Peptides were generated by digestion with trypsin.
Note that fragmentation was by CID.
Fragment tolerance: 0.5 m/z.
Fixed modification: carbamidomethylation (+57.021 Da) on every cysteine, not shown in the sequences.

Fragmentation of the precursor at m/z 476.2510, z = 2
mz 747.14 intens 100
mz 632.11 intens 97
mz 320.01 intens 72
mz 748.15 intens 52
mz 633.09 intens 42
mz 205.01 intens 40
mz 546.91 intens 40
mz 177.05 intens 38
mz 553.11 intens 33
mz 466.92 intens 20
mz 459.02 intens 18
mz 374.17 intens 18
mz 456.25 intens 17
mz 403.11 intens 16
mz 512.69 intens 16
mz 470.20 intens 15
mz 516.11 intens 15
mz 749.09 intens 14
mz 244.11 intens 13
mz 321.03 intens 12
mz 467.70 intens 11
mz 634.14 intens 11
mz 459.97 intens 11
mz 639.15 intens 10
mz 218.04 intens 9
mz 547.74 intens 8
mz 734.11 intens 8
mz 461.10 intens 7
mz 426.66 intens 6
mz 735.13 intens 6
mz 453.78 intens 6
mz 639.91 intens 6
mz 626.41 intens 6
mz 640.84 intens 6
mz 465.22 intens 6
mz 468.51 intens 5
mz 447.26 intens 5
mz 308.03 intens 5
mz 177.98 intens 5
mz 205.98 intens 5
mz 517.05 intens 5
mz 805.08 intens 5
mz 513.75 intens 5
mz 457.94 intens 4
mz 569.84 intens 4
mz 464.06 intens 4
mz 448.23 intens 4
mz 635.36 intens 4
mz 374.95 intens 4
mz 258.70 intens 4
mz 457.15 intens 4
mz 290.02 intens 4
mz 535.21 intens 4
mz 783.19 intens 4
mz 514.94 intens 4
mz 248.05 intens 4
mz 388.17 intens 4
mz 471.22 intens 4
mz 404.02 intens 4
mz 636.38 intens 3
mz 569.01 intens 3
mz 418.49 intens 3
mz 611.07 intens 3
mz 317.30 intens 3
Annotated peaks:
747.14,y7
632.11,y6
320.01,b3
748.15,y7+i
633.09,y6+i
205.01,b2
177.05,a2
374.17,y7²⁺
218.04,y2
535.21,y5
388.17,y4
Candidate peptides: {"GFDPFGLAK": "99%"}
Formula: C46H66N10O12 | Monoisotopic mass: 950.4862 Da | Mass error: +1.3 ppm | Bonds covered: 5 of 8 | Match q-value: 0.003 | Neutral mass: 950.487 Da